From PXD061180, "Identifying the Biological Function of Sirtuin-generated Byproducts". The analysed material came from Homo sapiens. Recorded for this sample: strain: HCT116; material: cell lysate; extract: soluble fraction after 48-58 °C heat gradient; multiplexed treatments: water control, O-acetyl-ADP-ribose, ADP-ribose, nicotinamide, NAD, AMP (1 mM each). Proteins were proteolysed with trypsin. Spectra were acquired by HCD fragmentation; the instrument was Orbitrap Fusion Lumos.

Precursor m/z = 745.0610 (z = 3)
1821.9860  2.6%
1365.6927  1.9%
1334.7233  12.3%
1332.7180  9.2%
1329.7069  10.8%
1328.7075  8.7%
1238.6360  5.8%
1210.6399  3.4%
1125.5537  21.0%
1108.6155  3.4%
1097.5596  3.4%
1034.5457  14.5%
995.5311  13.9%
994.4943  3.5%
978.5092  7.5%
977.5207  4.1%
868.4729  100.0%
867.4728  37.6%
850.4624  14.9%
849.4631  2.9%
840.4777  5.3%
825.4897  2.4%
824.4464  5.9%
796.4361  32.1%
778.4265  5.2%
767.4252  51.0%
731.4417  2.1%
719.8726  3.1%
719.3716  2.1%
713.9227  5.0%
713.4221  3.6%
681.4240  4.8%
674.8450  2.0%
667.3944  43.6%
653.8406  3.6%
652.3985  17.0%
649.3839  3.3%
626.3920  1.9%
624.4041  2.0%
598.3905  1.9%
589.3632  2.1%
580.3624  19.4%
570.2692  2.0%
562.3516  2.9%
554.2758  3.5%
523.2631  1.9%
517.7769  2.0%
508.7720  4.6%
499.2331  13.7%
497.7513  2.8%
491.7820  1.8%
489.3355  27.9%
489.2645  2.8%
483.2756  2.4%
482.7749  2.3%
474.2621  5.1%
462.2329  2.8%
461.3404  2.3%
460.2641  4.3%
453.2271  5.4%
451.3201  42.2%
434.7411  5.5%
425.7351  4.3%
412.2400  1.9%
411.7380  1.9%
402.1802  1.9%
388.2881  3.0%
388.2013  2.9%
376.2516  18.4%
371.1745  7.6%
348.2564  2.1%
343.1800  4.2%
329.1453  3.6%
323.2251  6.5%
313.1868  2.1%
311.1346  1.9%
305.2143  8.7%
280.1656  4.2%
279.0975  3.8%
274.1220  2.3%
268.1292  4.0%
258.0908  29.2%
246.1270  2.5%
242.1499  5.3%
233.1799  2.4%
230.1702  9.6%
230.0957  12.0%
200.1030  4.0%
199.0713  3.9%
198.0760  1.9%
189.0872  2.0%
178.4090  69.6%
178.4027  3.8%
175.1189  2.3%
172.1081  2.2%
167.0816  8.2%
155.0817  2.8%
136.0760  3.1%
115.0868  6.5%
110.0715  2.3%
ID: [+304.2071]-AIYDTPC[+57.0215]IQAESEK[+304.2071], high, 99%
Modified residues: a TMTpro tag on the N-terminus, carbamidomethylation on C7 and a TMTpro tag on K14 | Formula: C85[13C]14H159N19[15N]4O32S | Calculated monoisotopic mass: 2232.1593 Da | Error: +0.8 ppm | Share of listed intensity explained: 67% | Cleavages seen: 12 of 13 | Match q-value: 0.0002 | Protein's organism: Homo sapiens | Observed mass: 2232.161 Da
Explained peaks: 136.0760 imm(Y) | 172.1081 internal-QA-CO | 200.1030 internal-QA | 230.0957 internal-PC[+57.0215]-CO | 242.1499 internal-IQ | 246.1270 internal-C[+57.0215]I-CO | 258.0908 internal-PC[+57.0215] | 274.1220 internal-C[+57.0215]I | 279.0975 internal-YD | 305.2143 tag ion | 311.1346 internal-QAE-H2O | 313.1868 internal-IQA | 329.1453 internal-QAE | 348.2564 a1 | 371.1745 internal-PC[+57.0215]I | 376.2516 b1 | 402.1802 internal-C[+57.0215]IQ | 451.3201 y1 | 461.3404 a2 | 489.2645 y6-H2O^2 | 489.3355 b2 | 499.2331 internal-PC[+57.0215]IQ | 562.3516 y2-H2O | 570.2692 internal-PC[+57.0215]IQA | 580.3624 y2 | 624.4041 a3 | 649.3839 y3-H2O | 652.3985 b3 | 667.3944 y3 | 674.8450 y9-NH3^2 | 767.4252 b4 | 778.4265 y4-H2O | 796.4361 y4 | 840.4777 a5 | 849.4631 y5-H2O | 850.4624 b5-H2O | 867.4728 y5 | 868.4729 b5 | 977.5207 y6-H2O | 978.5092 y6-NH3 | 995.5311 y6 | 1097.5596 a7 | 1108.6155 y7 | 1125.5537 b7 | 1210.6399 a8 | 1238.6360 b8 | 1365.6927 y9